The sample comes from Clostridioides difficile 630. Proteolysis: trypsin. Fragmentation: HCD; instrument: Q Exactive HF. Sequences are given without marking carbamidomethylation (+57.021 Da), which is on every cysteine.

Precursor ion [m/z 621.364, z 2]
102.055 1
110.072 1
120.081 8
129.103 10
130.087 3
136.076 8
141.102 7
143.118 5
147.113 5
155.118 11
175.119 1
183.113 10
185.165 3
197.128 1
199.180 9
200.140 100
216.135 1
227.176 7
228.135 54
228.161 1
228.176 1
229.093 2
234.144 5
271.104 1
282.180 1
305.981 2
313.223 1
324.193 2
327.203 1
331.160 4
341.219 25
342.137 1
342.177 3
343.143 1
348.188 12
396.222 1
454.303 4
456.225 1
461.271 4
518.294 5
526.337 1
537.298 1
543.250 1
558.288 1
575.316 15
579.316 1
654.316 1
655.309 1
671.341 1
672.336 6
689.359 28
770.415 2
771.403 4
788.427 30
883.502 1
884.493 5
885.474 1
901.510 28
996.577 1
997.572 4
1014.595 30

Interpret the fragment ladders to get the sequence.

Neutral mass 1240.713 Da (precursor m/z 621.364, 2+).

y ions: C-terminus first, starting mass water plus a proton (19.018):
y1 147.113: +128.095 = K
y2 234.144: +87.031 = S
y3 348.188: +114.044 = N
y4 461.271: +113.083 = L/I
y5 518.294: +57.023 = G
y6 575.316: +57.022 = G
y7 689.359: +114.043 = N
y8 788.427: +99.068 = V
y9 901.510: +113.083 = L/I
y10 1014.595: +113.085 = L/I
What remains between the final y ion and the whole peptide (MH+)? 227.13 = a gap that fits A + R, or L/I + N, or Q + V (order open)

Starting from a proton (1.007), the b series reads from the N-terminus:
b2 228.135: +227.128 = a gap that fits A + R, or L/I + N, or Q + V (order open)
b3 341.219: +113.084 = L/I
b4 454.303: +113.084 = L/I

Combined: {227.128}LLVNGGLNSK. These steps give only the mass of each gap. Leu and Ile weigh the same, so both are written L.

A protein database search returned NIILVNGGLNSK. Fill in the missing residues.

227.128: NI, 227.127 by calculation
Total: 1240.714 Da calculated, 1240.713 Da from the precursor.

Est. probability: 99%
Labelled peaks: [(129.103, "y1-H2O"), (130.087, "y1-NH3"), (147.113, "y1"), (199.180, "internal II-CO"), (200.140, "a2"), (216.135, "y2-H2O"), (227.176, "internal II"), (228.135, "b2"), (229.093, "internal NGG"), (234.144, "y2"), (313.223, "a3"), (324.193, "b3-NH3"), (327.203, "internal LVN"), (331.160, "y3-NH3"), (341.219, "b3"), (342.177, "internal NGGL"), (348.188, "y3"), (454.303, "b4"), (461.271, "y4"), (518.294, "y5"), (558.288, "y6-NH3"), (575.316, "y6"), (671.341, "y7-H2O"), (672.336, "y7-NH3"), (689.359, "y7"), (770.415, "y8-H2O"), (771.403, "y8-NH3"), (788.427, "y8"), (883.502, "y9-H2O"), (884.493, "y9-NH3"), (901.510, "y9"), (996.577, "y10-H2O"), (997.572, "y10-NH3"), (1014.595, "y10")]